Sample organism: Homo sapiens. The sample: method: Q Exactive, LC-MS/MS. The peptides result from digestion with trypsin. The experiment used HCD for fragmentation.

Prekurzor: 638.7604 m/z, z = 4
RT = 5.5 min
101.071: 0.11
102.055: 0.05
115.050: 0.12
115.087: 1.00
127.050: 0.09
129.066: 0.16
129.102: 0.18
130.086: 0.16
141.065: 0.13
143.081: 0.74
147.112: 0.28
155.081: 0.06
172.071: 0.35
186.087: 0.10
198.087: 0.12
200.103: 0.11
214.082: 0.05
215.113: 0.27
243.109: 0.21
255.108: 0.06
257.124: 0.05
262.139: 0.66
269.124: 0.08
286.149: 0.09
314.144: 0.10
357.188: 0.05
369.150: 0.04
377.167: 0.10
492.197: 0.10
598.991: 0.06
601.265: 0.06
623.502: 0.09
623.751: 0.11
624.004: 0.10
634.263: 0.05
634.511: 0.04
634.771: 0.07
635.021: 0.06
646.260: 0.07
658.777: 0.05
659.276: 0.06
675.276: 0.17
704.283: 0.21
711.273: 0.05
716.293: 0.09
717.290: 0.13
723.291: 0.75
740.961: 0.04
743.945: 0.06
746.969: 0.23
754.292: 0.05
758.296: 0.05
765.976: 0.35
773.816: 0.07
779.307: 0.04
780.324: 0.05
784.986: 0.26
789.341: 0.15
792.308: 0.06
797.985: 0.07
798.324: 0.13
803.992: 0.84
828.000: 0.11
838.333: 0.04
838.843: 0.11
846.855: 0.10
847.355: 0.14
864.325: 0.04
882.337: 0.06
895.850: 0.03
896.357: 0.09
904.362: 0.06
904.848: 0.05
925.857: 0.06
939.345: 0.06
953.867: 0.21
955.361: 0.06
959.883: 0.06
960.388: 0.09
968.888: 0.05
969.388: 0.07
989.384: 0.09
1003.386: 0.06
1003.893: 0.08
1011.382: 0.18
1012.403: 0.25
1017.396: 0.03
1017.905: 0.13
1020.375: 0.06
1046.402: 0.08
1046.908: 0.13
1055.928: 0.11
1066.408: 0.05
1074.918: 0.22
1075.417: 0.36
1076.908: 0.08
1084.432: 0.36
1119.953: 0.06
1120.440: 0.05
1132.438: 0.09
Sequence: AAGGGAGSSEDDAQSRRDEQDDDDK
Match confidence: 0.90
PTMs: none
Elemental formula: C95H150N34O49
Theoretical neutral mass: 2551.0291 Da
Precursor mass error: -6.5 ppm
Neutral mass: 2551.012 Da
Order taken from the database: Q14-D18, E19-D21
Fragment assignments: 101.071 imm(Q), 102.055 imm(E), 115.050 internal GG, 115.087 a2, 129.066 internal AG, 129.102 y1-18, 130.086 y1-17, 143.081 b2, 147.112 y1, 172.071 internal GGG, 186.087 internal AGG, 200.103 b3, 243.109 internal AGGG, 257.124 b4, 262.139 y2, 286.149 a5, 314.144 b5, 377.167 y3, 492.197 y4, 634.263 precursor-18^4+, 634.511 precursor-17^4+, 646.260 y16^3+, 675.276 y17^3+, 704.283 y18^3+, 723.291 y19^3+, 746.969 y20^3+, 765.976 y21^3+, 784.986 y22^3+, 789.341 y13^2+, 803.992 y23^3+, 838.333 y14-17^2+, 846.855 y14^2+, 847.355 y14^2+ 13C, 864.325 y7, 895.850 y15-17^2+, 904.362 y15^2+, 959.883 y16-18^2+, 960.388 y16-18^2+ 13C, 968.888 y16^2+, 969.388 y16^2+ 13C, 1003.893 y17-17^2+, 1012.403 y17^2+, 1046.402 b13, 1046.908 y18-18^2+, 1055.928 y18^2+, 1075.417 y19-18^2+, 1084.432 y19^2+, 1119.953 y20^2+